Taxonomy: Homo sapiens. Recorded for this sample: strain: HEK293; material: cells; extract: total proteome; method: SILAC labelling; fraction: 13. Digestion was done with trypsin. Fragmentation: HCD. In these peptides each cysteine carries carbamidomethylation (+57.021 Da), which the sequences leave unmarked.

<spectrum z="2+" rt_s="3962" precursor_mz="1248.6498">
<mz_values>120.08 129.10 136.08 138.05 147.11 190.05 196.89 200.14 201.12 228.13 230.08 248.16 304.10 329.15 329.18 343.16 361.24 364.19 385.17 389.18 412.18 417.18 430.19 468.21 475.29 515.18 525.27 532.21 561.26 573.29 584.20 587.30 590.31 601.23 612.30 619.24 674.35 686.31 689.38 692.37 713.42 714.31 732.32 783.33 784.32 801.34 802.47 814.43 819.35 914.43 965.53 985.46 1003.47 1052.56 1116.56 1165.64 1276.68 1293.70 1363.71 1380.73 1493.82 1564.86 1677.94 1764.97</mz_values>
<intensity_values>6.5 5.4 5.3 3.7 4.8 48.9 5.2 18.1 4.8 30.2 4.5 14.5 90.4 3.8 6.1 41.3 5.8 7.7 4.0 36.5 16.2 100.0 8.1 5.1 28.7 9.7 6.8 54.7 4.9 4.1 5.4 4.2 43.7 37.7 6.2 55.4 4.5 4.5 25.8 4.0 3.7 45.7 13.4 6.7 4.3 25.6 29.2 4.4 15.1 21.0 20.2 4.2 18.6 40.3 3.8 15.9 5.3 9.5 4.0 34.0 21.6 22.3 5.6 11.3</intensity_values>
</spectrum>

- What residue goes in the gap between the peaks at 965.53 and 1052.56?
  The peaks are 87.03 apart, matching serine (S) with residue mass 87.03.

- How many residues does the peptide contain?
  It has 22 residues.

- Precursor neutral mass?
  2495.285 Da, from (m/z − 1.00728) × 2.

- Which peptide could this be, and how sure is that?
  [+42.0106]-M[+15.9949]NLDSLSLALSQISYLVDNLTK - confident, 99%

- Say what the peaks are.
  147.11: y1 | 248.16: y2 | 361.24: y3 | 475.29: y4 | 590.31: y5 | 689.38: y6 | 802.47: y7 | 965.53: y8 | 1052.56: y9 | 1165.64: y10 | 1293.70: y11 | 1380.73: y12 | 1493.82: y13 | 1564.86: y14 | 1677.94: y15 | 1764.97: y16 | 190.05: b1 | 304.10: b2 | 417.18: b3 | 532.21: b4 | 619.24: b5 | 732.32: b6 | 819.35: b7 | 1003.47: b9 | 1116.56: b10 | 129.10: y1-H2O | 573.29: y5-NH3 | 1276.68: y11-NH3 | 1363.71: y12-NH3 | 468.21: b4-CH4SO | 515.18: b4-NH3 | 601.23: b5-H2O | 714.31: b6-H2O | 801.34: b7-H2O | 914.43: b8-H2O | 985.46: b9-H2O | 389.18: a3 | 200.14: internal NL-CO | 201.12: internal SL | 228.13: internal NL | 230.08: internal DN | 329.15: internal VDN | 329.18: internal LSQ | 343.16: internal NLD | 364.19: internal ISY | 430.19: internal NLDS | 136.08: imm(Y)

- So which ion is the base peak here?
  mz=417.18; ion=b3; description=the first 3 residues (MNL), charge 1+